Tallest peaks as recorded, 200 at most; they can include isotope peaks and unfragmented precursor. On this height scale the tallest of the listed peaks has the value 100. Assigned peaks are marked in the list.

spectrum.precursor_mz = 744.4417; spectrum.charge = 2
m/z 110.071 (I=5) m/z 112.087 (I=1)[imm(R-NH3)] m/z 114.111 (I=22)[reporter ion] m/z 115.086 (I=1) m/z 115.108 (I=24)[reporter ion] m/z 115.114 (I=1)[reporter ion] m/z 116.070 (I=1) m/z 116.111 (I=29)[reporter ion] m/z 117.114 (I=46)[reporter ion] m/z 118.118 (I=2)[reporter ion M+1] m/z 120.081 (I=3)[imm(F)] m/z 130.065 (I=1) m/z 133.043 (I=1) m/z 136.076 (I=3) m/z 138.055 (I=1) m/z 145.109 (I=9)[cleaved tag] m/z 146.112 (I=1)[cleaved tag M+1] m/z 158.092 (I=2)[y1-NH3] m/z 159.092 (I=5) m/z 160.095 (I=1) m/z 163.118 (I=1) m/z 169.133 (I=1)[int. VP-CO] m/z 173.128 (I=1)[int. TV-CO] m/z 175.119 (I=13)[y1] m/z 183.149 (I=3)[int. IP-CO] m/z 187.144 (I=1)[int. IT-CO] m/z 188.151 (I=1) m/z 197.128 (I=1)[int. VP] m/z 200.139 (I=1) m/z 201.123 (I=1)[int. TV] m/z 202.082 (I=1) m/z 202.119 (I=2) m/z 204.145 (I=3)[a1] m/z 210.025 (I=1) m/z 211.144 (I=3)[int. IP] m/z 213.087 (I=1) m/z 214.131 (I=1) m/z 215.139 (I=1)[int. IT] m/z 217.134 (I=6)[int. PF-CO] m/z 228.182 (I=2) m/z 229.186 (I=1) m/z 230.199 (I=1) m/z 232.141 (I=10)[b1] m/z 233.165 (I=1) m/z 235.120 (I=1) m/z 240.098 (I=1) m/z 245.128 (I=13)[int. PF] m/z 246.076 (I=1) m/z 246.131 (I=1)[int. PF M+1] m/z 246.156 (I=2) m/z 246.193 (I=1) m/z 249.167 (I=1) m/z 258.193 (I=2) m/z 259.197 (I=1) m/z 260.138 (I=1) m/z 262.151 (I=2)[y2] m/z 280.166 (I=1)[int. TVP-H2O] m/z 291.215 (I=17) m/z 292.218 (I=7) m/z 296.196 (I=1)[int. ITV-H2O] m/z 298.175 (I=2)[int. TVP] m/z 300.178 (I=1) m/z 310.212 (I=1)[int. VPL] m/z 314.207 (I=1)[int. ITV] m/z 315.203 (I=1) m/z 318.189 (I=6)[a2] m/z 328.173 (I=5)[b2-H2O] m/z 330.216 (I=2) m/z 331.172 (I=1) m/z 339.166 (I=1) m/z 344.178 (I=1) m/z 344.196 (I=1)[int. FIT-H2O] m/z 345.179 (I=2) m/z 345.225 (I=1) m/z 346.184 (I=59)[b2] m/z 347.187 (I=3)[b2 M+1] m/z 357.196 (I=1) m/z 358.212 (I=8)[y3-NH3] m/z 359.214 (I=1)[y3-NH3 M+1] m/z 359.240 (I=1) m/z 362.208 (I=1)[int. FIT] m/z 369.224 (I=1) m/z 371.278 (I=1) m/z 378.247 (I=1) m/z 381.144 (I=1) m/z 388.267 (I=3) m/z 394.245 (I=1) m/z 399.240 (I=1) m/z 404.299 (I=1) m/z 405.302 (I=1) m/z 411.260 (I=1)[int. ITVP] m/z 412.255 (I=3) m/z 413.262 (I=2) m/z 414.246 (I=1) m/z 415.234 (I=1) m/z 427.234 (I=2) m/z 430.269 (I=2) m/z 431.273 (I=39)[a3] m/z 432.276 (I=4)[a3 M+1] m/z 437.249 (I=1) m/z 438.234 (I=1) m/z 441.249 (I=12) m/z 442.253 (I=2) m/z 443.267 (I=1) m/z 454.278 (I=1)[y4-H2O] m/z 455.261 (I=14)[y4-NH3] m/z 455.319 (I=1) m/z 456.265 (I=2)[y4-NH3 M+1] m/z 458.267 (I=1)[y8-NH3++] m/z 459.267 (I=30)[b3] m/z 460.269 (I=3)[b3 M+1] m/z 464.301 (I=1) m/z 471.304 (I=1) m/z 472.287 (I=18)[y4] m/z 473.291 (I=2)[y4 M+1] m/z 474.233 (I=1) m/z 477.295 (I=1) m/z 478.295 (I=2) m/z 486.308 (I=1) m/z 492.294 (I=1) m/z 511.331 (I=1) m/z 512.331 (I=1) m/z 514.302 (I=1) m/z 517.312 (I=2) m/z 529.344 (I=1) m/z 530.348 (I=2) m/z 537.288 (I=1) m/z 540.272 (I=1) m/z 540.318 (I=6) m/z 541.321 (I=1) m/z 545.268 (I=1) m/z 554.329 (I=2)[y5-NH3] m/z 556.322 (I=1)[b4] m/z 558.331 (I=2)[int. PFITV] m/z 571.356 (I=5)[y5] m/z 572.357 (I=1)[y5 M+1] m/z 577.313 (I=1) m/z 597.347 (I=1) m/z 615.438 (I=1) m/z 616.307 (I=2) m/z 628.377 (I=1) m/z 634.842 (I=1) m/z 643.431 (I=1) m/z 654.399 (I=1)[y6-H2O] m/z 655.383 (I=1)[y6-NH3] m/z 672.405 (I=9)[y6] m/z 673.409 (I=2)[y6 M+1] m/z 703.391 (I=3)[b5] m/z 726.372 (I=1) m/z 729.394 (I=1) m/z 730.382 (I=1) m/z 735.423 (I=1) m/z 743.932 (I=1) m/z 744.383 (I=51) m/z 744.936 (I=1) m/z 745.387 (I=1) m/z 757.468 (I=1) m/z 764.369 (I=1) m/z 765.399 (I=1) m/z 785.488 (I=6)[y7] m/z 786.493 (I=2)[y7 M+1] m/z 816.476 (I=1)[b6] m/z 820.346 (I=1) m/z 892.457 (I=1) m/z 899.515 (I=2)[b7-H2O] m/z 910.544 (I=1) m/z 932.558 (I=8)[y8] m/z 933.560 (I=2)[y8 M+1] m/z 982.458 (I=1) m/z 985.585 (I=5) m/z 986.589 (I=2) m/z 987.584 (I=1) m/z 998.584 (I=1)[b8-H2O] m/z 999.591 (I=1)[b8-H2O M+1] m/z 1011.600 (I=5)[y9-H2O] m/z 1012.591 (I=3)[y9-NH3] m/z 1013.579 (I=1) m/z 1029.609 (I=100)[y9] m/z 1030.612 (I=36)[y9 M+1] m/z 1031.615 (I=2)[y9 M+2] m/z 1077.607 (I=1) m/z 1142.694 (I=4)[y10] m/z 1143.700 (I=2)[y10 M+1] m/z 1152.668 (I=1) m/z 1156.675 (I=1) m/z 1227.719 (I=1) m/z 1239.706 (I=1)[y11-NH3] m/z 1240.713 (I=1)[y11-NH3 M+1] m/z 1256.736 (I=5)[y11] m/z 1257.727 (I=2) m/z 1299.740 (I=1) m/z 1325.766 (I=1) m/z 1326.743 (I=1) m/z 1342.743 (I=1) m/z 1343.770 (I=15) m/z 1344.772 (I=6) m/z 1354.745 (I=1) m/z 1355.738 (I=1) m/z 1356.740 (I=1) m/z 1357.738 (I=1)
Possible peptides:
- (itraq4)-SNIPFITVPLSR, almost certain, 99%
Modified residues: an iTRAQ 4-plex tag on the N-terminus
Theoretical neutral mass: 1486.8629 Da
Precursor error: +4.0 ppm
Intensity explained: 72%
Cleavages seen: 10 of 11
Protein match: Delta-1-pyrroline-5-carboxylate synthase (Aldh18a1, Q9Z110)
Organism: Mus musculus
Neutral mass: 1486.869 Da
Residues whose order the peaks leave open: P9-L10

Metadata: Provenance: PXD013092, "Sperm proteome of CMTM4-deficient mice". The specimen is from Mus musculus. Sample conditions: material: sperm; itraq mix: Cmtm4 knockout and wild type. The sample was digested using trypsin. The instrument in this experiment was Q Exactive.